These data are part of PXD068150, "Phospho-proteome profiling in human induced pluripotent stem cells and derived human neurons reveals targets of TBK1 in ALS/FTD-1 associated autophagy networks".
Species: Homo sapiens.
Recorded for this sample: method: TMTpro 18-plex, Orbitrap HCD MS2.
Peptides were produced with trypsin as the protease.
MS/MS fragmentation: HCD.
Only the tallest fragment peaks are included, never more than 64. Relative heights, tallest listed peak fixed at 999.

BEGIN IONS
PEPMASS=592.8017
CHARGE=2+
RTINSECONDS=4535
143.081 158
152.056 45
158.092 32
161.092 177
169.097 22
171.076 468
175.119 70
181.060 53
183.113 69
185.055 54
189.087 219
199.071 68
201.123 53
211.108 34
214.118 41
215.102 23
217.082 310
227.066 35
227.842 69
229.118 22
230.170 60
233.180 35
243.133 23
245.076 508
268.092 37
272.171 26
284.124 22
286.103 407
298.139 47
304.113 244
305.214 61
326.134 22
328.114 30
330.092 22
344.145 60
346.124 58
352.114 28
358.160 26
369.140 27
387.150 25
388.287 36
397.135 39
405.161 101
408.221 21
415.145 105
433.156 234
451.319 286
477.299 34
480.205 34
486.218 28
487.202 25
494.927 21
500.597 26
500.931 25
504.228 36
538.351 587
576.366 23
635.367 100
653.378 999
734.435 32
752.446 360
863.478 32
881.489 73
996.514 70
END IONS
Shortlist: {"STDEVDSK[TMTpro]": "high, 99%"}
Elemental formula: C42[13C]7H82N10[15N]2O21 | Theoretical neutral mass: 1183.5893 Da | Matched intensity: 81% | Observed mass: 1183.589 Da | Order not shown by the fragments: S1-T2
Assigned peaks: 161.09 a2, 171.08 b2-H2O, 189.09 b2, 199.07 int. TD-H2O, 201.12 int. EV-CO, 211.11 int. EV-H2O, 215.10 int. VD, 217.08 int. TD, 227.07 int. DE-H2O, 229.12 int. EV, 245.08 int. DE, 286.10 b3-H2O, 304.11 b3, 305.21 cleaved tag, 326.13 int. DEV-H2O, 328.11 int. TDE-H2O, 344.15 int. DEV, 346.12 int. TDE, 405.16 a4, 415.15 b4-H2O, 433.16 b4, 451.32 y1, 538.35 y2, 635.37 y3-H2O, 653.38 y3, 734.44 y4-H2O, 752.45 y4, 863.48 y5-H2O, 881.49 y5, 996.51 y6